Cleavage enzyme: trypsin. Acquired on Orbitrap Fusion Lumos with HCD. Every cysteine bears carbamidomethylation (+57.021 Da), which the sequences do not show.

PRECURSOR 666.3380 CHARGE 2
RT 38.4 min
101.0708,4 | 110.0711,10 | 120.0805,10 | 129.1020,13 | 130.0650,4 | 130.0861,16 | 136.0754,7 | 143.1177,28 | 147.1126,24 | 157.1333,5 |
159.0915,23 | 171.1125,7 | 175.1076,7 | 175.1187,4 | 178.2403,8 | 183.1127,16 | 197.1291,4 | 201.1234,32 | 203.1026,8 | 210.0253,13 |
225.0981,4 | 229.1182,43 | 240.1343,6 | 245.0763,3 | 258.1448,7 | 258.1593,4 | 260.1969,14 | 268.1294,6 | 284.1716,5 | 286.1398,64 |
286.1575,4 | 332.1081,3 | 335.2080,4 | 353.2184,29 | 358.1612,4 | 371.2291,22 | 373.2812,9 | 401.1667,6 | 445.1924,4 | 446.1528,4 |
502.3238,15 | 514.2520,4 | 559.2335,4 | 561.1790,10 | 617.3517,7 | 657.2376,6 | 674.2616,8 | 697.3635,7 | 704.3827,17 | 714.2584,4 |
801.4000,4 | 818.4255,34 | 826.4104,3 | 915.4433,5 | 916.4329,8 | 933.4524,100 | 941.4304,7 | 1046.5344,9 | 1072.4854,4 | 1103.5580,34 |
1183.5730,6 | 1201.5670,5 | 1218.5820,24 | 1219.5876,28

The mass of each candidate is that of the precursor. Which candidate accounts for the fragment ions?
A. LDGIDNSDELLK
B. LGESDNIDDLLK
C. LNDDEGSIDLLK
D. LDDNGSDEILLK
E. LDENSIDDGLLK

The peptide is LDGIDNSDELLK (A).

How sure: 0.99
Matched peaks:
129.10,y1-H2O
130.09,y1-NH3
143.12,GI-CO internal
147.11,y1
171.11,GI internal
201.12,a2
229.12,b2
245.08,DE internal
258.14,a3
260.20,y2
268.13,b3-H2O
286.14,b3
332.11,SDE internal
358.16,DEL internal
373.28,y3
401.17,DGID internal
445.19,SDEL internal
446.15,NSDE internal
502.32,y4
514.25,b5
617.35,y5
704.38,y6
801.40,y7-NH3
818.43,y7
915.44,y8-H2O
916.43,y8-NH3
933.45,y8
1046.53,y9
1072.49,b10
1103.56,y10
1201.57,y11-NH3
1218.58,y11
1219.59,y11 isotope